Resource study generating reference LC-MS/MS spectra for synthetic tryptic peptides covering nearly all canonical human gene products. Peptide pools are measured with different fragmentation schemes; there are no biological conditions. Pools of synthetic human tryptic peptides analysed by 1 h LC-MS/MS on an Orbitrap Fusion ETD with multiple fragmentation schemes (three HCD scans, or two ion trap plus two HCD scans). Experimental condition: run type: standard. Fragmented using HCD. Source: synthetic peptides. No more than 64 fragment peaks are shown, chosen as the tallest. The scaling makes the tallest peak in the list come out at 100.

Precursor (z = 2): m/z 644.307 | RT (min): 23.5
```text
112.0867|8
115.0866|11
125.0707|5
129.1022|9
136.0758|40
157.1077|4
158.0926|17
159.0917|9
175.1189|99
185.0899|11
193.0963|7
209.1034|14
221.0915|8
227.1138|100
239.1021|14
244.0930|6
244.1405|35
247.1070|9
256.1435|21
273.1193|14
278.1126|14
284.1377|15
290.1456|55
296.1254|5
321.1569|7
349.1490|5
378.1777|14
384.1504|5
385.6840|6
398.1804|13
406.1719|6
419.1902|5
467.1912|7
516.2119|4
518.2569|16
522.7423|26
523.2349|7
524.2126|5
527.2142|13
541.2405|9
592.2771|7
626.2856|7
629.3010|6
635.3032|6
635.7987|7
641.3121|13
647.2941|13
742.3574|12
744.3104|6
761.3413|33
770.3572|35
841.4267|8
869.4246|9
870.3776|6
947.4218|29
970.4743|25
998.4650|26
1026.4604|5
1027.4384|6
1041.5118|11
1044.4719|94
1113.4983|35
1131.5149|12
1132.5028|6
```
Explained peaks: 227.1138 b2-NH3 | 175.1189 y1 | 1044.4719 y8 | 290.1456 y2 | 1113.4983 b9 | 770.3572 b6 | 244.1405 b2 | 761.3413 y6 | 947.4218 y7 | 522.7423 y8++ | 998.4650 b8 | 970.4743 a8 | 256.1435 int. PW-CO | 158.0926 y1-NH3 | 518.2569 y4 | 284.1377 int. PW | 273.1193 y2-NH3 | 398.1804 int. PWN | 647.2941 y5 | 641.3121 b5 | 742.3574 a6 | 869.4246 b7 | 159.0917 W immonium | 112.0867 R-NH3 immonium | 841.4267 a7 | 635.7987 parent-NH3++ | 321.1569 b5++ | 592.2771 y9-NH3++ | 635.3032 parent-H2O++ | 744.3104 y6-NH3 | 1027.4384 y8-NH3 | 385.6840 b6++ | 244.0930 int. NE | 419.1902 y3 | 1026.4604 y8-H2O | 157.1077 y1-H2O
Match: SRPWNEVEDR (99%)
Modified residues: none
Elemental formula: C54H82N18O19
Matched intensity: 76%
Precursor neutral mass: 1286.599 Da
Residues whose order the peaks leave open: S1-R2